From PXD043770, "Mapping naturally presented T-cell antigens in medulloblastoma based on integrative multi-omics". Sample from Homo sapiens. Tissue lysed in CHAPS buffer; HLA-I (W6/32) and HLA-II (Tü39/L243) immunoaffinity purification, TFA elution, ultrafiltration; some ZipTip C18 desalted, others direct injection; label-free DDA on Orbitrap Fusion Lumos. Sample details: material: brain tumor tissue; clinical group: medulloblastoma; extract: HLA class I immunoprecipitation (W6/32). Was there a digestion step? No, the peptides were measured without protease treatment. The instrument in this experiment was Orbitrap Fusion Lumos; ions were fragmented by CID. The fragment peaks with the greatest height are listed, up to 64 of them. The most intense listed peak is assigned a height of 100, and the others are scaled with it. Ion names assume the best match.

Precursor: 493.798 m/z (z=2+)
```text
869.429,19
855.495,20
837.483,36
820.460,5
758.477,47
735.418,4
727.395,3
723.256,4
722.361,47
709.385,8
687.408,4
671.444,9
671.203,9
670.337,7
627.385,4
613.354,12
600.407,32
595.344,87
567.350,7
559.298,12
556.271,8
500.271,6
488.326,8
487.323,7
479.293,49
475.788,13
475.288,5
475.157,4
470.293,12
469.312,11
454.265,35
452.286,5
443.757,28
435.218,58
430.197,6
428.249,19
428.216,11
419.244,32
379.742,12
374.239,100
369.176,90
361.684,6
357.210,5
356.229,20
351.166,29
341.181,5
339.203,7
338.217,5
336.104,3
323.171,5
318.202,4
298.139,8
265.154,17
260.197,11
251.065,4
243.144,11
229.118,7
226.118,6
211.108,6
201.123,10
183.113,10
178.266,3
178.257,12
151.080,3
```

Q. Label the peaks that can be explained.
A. 201.123 [a2], 211.108 [b2-18], 229.118 [b2], 243.144 [internal NK], 260.197 [y2], 298.139 [b3-18], 356.229 [y3-18], 357.210 [y3-17], 369.176 [b4-18], 374.239 [y3], 379.742 [y7^2], 419.244 [b8-18^2], 428.249 [b8^2], 469.312 [y4-18], 470.293 [y4-17], 487.323 [y4], 500.271 [b5], 595.344 [b6-18], 600.407 [y5], 613.354 [b6], 671.444 [y6], 709.385 [b7-18], 727.395 [b7], 758.477 [y7], 837.483 [b8-18], 855.495 [b8]

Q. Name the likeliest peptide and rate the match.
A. EVSALINKL [very high]

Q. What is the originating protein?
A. Phosphatidylinositol 4-kinase alpha (PI4KA, P42356), residues 877 to 885.